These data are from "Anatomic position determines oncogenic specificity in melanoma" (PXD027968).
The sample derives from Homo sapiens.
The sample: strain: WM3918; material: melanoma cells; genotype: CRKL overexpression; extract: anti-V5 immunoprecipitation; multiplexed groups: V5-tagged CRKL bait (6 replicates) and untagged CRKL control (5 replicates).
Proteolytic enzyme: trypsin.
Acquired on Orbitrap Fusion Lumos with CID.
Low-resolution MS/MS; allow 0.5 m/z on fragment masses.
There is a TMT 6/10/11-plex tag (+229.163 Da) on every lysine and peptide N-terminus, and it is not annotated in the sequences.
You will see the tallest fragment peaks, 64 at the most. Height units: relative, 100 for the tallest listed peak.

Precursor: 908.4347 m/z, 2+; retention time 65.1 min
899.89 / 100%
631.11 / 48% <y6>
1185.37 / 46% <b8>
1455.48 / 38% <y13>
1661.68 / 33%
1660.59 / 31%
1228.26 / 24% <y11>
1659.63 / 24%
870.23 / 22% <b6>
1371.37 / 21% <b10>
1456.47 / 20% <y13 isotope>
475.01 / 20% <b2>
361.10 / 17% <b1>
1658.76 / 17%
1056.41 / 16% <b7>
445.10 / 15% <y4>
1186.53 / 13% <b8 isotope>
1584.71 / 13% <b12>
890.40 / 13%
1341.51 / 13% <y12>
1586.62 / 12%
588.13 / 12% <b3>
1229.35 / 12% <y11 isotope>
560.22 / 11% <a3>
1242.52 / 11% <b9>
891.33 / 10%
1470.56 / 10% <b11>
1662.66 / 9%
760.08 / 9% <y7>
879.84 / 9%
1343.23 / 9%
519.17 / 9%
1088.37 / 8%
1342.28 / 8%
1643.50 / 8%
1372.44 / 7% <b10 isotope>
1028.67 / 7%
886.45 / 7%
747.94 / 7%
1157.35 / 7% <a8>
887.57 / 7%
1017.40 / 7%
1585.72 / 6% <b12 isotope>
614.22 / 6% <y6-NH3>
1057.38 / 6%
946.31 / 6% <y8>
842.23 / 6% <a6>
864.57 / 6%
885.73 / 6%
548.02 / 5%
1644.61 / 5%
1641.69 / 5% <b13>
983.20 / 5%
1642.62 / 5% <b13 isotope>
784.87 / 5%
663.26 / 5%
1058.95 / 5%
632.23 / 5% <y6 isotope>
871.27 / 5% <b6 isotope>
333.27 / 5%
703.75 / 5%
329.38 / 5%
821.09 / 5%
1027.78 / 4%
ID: MNINGQ(-17.03)WEGEVNGR
Certainty: tentative, 50%
Competing matches: MNIN(-17.03)GQWEGEVNGR - speculative, 25%; another sequence or form - speculative, 25%
The fragments leave the site open.